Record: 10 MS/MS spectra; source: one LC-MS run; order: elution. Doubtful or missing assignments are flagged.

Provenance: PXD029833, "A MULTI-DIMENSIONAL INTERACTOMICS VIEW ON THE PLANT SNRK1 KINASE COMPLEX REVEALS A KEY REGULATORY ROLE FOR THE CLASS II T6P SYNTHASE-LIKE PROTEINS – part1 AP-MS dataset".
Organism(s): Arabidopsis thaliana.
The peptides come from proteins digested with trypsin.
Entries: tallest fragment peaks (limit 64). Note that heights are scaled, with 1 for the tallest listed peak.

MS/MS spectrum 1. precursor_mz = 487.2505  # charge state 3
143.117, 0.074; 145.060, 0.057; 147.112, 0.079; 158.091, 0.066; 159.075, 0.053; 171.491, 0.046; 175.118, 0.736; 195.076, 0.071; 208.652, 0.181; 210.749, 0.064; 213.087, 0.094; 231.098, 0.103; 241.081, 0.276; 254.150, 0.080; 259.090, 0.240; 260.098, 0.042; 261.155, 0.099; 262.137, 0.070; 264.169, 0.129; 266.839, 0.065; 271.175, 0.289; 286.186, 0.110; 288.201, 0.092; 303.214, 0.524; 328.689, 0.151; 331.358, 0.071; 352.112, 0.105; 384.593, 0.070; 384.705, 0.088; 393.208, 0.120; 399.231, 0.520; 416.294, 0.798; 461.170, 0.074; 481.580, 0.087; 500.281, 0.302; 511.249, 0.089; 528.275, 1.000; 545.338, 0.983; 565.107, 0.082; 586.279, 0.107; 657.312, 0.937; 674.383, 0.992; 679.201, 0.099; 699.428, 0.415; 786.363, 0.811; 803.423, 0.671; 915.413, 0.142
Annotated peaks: 175.118 (y1); 303.214 (y2); 416.294 (y3); 208.652 (y3^2); 545.338 (y4); 674.383 (y5); 803.423 (y6); 271.175 (b2); 399.231 (b3); 528.275 (b4); 657.312 (b5); 786.363 (b6); 915.413 (b7); 158.091 (y1-NH3); 286.186 (y2-NH3); 264.169 (y4-H2O^2); 328.689 (y5-H2O^2); 393.208 (y6-H2O^2); 586.279 (y9-H2O^2); 254.150 (b2-NH3); 511.249 (b4-NH3); 500.281 (a4); 481.580 (parent-NH3^3); 231.098 (internal-EE-CO); 241.081 (internal-EE-H2O); 259.090 (internal-EE)
ID: K[+14.0157]QQEEEEELKR [90%]

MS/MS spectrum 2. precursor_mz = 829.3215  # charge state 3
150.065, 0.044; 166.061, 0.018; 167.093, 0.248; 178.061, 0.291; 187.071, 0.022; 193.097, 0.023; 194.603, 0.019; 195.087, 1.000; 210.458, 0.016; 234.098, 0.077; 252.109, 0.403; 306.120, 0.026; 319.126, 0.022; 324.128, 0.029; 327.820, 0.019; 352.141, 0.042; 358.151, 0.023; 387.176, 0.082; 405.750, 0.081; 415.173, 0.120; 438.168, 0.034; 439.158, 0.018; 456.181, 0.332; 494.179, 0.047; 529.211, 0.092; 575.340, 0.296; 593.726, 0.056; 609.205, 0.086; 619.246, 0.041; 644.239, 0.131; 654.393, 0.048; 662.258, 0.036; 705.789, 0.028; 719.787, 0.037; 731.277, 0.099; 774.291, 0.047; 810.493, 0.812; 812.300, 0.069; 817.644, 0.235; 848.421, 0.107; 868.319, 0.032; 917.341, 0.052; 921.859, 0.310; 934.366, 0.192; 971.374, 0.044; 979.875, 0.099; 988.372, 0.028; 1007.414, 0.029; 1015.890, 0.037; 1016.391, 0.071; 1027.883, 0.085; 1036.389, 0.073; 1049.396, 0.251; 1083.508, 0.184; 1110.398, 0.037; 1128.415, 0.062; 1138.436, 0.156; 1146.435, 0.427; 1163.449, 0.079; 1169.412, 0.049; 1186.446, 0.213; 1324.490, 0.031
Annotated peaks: 319.126 (y3); 456.181 (y4); 619.246 (y5); 934.366 (y8); 1186.446 (y10); 593.726 (y10^2); 662.258 (y11^2); 921.859 (y17^2); 1036.389 (y19^2); 1146.435 (y21^2); 195.087 (b2); 252.109 (b3); 415.173 (b4); 529.211 (b5); 644.239 (b6); 1049.396 (b11); 1163.449 (b12); 1015.890 (b19^2); 438.168 (y4-H2O); 439.158 (y4-NH3); 917.341 (y8-NH3); 1169.412 (y10-NH3); 1027.883 (y19-NH3^2); 234.098 (b3-H2O); 868.319 (b17-H2O^2); 167.093 (a2); 387.176 (a4); 187.071 (internal-GE); 306.120 (internal-HGE-H2O); 324.128 (internal-HGE); 358.151 (internal-HGY); 1016.391 (b19^2+i)
ID: GHGYNN[+0.9840]GGGYANHHDSNNYHGEN [98%]

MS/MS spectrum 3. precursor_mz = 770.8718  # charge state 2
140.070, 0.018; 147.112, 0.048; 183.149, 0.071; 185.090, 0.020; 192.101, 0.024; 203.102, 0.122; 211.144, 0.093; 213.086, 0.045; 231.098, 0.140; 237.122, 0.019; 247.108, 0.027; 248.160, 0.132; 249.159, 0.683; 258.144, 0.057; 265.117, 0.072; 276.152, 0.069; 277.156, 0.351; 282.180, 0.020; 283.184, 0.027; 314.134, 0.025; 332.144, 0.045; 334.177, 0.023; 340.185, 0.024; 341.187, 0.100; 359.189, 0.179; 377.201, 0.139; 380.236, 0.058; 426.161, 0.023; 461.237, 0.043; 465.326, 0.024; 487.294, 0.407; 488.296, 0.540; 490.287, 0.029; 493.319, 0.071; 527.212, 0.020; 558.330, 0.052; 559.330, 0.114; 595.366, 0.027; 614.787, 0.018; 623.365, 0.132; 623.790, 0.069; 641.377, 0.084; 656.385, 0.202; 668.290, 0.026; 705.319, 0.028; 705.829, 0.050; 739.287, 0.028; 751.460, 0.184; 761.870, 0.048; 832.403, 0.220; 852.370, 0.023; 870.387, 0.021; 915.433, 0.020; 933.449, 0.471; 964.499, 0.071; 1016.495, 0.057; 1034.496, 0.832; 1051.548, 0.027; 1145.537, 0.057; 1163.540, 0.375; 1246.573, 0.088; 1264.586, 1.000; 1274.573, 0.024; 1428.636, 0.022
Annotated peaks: 147.112 (y1); 248.160 (y2); 377.201 (y3); 490.287 (y4); 832.403 (y8); 933.449 (y9); 1034.496 (y10); 1163.540 (y11); 1264.586 (y12); 277.156 (b2); 359.189 (y3-H2O); 915.433 (y9-H2O); 1016.495 (y10-H2O); 1145.537 (y11-H2O); 1246.573 (y12-H2O); 623.790 (y12-H2O^2); 705.319 (y13-H2O^2); 249.159 (a2); 761.870 (parent-H2O^2); 185.090 (internal-TT-H2O); 203.102 (internal-TT); 213.086 (internal-TE-H2O); 231.098 (internal-TE); 237.122 (internal-YT-CO); 247.108 (internal-YT-H2O); 265.117 (internal-YT); 314.134 (internal-TET-H2O); 332.144 (internal-TET)
ID: LYTETTD[-18.0106]GSTIETK [85%]

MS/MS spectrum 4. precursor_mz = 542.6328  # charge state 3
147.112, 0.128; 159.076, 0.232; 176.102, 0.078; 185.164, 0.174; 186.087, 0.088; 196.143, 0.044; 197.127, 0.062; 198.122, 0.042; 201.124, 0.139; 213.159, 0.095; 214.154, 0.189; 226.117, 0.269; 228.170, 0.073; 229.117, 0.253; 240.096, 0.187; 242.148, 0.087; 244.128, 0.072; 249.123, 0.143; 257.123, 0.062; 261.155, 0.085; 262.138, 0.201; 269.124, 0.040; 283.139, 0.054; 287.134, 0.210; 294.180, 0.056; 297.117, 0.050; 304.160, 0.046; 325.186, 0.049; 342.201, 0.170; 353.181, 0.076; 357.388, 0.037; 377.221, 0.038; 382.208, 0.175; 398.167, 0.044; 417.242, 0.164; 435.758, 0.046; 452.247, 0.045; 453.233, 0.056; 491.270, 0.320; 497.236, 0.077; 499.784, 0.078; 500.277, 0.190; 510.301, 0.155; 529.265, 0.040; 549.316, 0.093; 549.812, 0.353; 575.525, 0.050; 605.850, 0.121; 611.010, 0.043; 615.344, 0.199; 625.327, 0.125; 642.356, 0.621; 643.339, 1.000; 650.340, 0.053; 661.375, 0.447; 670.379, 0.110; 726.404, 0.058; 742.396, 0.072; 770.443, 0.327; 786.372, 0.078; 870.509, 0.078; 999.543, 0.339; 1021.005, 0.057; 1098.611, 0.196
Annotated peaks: 147.112 (y1); 261.155 (y2); 417.242 (y4); 643.339 (y6); 870.509 (y8); 435.758 (y8^2); 999.543 (y9); 500.277 (y9^2); 1098.611 (y10); 549.812 (y10^2); 670.379 (y12^2); 159.076 (b2); 287.134 (b3); 244.128 (y2-NH3); 529.265 (y5-NH3); 491.270 (y9-H2O^2); 661.375 (y12-H2O^2); 269.124 (b3-H2O); 398.167 (b4-NH3); 625.327 (b12-NH3^2); 185.164 (internal-LV-CO); 186.087 (internal-GQ); 201.124 (internal-VE-CO); 213.159 (internal-LV); 214.154 (internal-QL-CO); 228.170 (internal-VK); 229.117 (internal-VE); 242.148 (internal-QL); 257.123 (internal-QQ); 342.201 (internal-LVE); 497.236 (internal-PQ[+0.9840]GVN)
ID: TGQQLVEVKPQ[+0.9840]GVNK [70%]; alternatively TGQQLVEVKPQGVN[+0.9840]K [15%]

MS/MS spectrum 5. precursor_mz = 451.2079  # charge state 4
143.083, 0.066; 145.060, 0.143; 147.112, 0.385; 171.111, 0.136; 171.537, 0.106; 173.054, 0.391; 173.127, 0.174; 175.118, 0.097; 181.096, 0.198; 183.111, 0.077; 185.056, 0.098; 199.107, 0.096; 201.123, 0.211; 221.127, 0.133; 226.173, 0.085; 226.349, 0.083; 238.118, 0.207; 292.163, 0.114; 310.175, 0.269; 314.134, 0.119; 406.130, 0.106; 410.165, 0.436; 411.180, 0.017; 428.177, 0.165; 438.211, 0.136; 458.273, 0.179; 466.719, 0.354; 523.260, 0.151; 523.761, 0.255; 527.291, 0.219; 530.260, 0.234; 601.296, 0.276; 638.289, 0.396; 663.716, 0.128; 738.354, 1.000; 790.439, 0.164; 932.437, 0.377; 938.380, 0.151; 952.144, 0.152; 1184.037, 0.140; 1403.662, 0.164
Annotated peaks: 147.112 (y1); 310.175 (y2); 530.260 (y4); 601.296 (y5); 738.354 (y6); 438.211 (y7^2); 932.437 (y8); 466.719 (y8^2); 523.260 (y9^2); 638.289 (y11^2); 173.054 (b2); 428.177 (b5); 292.163 (y2-H2O); 410.165 (b5-H2O); 145.060 (a2); 171.111 (internal-LG); 173.127 (internal-TV-CO); 181.096 (internal-PT-H2O); 183.111 (internal-TV-H2O); 199.107 (internal-PT); 201.123 (internal-TV)
ID: DGGPTVDDLGHHAGYYK [99%]

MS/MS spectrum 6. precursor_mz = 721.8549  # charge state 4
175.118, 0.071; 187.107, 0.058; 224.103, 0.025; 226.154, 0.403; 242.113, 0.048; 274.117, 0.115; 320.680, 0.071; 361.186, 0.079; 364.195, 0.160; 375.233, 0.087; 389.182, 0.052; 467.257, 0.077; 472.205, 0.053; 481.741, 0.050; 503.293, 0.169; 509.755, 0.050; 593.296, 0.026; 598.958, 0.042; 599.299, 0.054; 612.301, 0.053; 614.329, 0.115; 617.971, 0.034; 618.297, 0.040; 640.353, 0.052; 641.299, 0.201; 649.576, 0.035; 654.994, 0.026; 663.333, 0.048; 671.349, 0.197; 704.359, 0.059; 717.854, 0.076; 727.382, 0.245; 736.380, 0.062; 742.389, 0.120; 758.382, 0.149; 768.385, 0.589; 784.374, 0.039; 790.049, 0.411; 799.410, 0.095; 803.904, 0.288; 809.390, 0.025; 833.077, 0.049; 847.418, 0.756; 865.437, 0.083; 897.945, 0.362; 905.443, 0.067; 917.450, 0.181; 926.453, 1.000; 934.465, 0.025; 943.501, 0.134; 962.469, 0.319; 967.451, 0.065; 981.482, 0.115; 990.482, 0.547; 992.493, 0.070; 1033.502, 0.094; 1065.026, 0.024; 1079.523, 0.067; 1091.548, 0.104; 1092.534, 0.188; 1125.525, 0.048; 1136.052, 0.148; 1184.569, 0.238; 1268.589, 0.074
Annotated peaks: 175.118 (y1); 375.233 (y3); 503.293 (y4); 640.353 (y5); 320.680 (y5^2); 727.382 (y6); 364.195 (y6^2); 1268.589 (y11); 768.385 (y13^2); 803.904 (y14^2); 847.418 (y15^2); 897.945 (y16^2); 598.958 (y16^3); 926.453 (y17^2); 617.971 (y17^3); 990.482 (y19^2); 1092.534 (y21^2); 1136.052 (y22^2); 1184.569 (y23^2); 790.049 (y23^3); 389.182 (b4); 614.329 (b6); 758.382 (b8); 905.443 (b9); 962.469 (b10); 481.741 (b10^2); 1033.502 (b11); 1079.523 (b22^2); 917.450 (y17-H2O^2); 981.482 (y19-H2O^2); 274.117 (b3-H2O); 361.186 (a4); 224.103 (internal-PSG-H2O); 226.154 (internal-PK); 242.113 (internal-PSG); 467.257 (internal-PKPSG)
ID: GSFPKPSGFGAGTSAPR[+14.0157]PQSNDSHQLSR [85%]

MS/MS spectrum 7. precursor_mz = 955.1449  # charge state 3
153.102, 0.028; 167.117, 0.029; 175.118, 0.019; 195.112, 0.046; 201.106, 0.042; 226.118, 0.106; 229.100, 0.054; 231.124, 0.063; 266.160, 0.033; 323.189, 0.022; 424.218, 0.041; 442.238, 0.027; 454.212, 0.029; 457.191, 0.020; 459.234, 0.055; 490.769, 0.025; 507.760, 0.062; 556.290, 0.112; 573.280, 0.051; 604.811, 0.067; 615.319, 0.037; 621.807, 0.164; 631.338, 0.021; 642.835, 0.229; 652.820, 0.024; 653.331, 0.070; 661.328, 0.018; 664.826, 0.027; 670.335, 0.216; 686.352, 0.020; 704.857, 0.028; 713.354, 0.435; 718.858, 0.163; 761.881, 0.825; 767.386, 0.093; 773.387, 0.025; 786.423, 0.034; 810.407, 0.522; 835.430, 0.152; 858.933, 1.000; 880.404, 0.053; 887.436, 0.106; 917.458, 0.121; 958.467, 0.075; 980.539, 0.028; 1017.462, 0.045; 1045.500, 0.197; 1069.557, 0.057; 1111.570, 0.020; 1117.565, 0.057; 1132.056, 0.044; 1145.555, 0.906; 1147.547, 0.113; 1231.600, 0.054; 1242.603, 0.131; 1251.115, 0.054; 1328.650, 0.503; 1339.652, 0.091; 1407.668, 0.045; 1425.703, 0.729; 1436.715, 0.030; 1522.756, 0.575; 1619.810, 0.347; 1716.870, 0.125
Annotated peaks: 175.118 (y1); 615.319 (y5); 686.352 (y6); 773.387 (y7); 887.436 (y8); 958.467 (y9); 1045.500 (y10); 1231.600 (y12); 1328.650 (y13); 664.826 (y13^2); 1425.703 (y14); 713.354 (y14^2); 1522.756 (y15); 761.881 (y15^2); 1619.810 (y16); 810.407 (y16^2); 1716.870 (y17); 858.933 (y17^2); 266.160 (b2); 786.423 (b7); 917.458 (b8); 459.234 (b8^2); 507.760 (b9^2); 1145.555 (b10); 573.280 (b10^2); 1242.603 (b11); 621.807 (b11^2); 1339.652 (b12); 670.335 (b12^2); 1436.715 (b13); 718.858 (b13^2); 767.386 (b14^2); 661.328 (b12-H2O^2); 1117.565 (a10); 167.117 (internal-PP-CO); 195.112 (internal-PP); 201.106 (internal-PM-CO); 226.118 (internal-PQ); 229.100 (internal-PM); 424.218 (internal-PTPQ); 454.212 (internal-PQPM); 457.191 (internal-PMPM)
ID: KHPTPQPMPMPPPPPSVSANSAQSQPR via the M+2 peak [99%]

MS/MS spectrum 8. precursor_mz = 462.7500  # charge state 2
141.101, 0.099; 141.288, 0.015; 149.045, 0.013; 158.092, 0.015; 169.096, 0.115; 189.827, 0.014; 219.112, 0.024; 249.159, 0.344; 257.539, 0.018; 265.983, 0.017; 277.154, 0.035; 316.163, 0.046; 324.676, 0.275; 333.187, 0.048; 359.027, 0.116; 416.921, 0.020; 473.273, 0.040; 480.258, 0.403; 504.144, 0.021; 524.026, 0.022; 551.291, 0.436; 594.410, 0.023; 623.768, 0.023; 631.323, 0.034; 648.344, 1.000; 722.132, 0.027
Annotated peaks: 333.187 (y3); 480.258 (y4); 551.291 (y5); 648.344 (y6); 324.676 (y6^2); 277.154 (b2); 158.092 (y1-NH3); 316.163 (y3-NH3); 631.323 (y6-NH3); 249.159 (a2); 141.101 (internal-PA-CO); 169.096 (internal-PA); 219.112 (internal-AF)
ID: YIPAFASR [99%]

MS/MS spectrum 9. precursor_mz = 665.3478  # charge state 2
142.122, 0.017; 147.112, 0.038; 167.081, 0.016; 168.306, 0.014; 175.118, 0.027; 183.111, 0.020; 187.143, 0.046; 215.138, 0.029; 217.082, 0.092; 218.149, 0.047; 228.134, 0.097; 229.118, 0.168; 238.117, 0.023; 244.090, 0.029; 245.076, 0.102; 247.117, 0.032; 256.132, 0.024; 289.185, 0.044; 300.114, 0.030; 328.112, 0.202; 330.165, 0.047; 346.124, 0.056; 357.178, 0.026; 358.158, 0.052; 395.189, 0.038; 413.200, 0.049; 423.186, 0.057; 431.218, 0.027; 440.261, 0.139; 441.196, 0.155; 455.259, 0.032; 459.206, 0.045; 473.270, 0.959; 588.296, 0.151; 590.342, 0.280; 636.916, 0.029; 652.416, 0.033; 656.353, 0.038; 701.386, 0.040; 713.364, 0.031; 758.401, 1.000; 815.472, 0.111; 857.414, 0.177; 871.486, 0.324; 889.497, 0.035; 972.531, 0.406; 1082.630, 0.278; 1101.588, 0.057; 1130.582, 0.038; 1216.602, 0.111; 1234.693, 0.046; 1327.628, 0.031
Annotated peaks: 147.112 (y1); 218.149 (y2); 289.185 (y3); 473.270 (y5); 588.296 (y6); 701.386 (y7); 758.401 (y8); 871.486 (y9); 972.531 (y10); 1216.602 (y12); 229.118 (b2); 358.158 (b3); 459.206 (b4); 857.414 (b8); 455.259 (y5-H2O); 441.196 (b4-H2O); 330.165 (a3); 187.143 (internal-TI-CO); 215.138 (internal-TI); 217.082 (internal-N[+0.9840]E-CO); 245.076 (internal-N[+0.9840]E); 328.112 (internal-N[+0.9840]ET-H2O); 346.124 (internal-N[+0.9840]ET); 413.200 (internal-LDPS)
ID: LN[+0.9840]ETIGLDPSAAK [99%]

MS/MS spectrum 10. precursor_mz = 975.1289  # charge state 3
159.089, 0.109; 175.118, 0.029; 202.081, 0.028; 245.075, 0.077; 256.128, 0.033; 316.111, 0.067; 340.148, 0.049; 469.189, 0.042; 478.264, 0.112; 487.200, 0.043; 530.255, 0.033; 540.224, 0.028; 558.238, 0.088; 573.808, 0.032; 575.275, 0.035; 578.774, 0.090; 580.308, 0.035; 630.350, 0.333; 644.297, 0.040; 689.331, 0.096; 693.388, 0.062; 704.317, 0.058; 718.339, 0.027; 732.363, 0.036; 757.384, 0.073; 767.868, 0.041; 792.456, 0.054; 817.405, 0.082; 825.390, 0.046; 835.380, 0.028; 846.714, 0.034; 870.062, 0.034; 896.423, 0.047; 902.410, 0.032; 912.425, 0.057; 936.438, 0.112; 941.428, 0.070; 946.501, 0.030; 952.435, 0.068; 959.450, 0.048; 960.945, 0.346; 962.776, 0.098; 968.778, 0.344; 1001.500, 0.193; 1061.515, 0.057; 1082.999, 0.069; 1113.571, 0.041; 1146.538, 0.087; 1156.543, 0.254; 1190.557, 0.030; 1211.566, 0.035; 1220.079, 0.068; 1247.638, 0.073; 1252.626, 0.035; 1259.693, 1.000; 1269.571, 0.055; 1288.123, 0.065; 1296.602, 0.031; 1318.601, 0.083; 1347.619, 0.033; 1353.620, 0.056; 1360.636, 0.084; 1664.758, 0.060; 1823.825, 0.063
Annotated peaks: 175.118 (y1); 825.390 (y8); 896.423 (y9); 530.255 (y10^2); 1156.543 (y11); 578.774 (y11^2); 835.380 (y16^2); 1823.825 (y18); 912.425 (y18^2); 960.945 (y19^2); 1082.999 (y21^2); 757.384 (b8); 1001.500 (b10); 1252.626 (b13); 1353.620 (y13-H2O); 952.435 (y19-NH3^2); 1296.602 (y26-H2O^2); 1347.619 (y27-NH3^2); 968.778 (parent-NH3^3); 256.128 (internal-PTG)
ID: LPTGPYGAPFPPGPSNNTPYAGTHGNPSR via the M+2 peak [90%]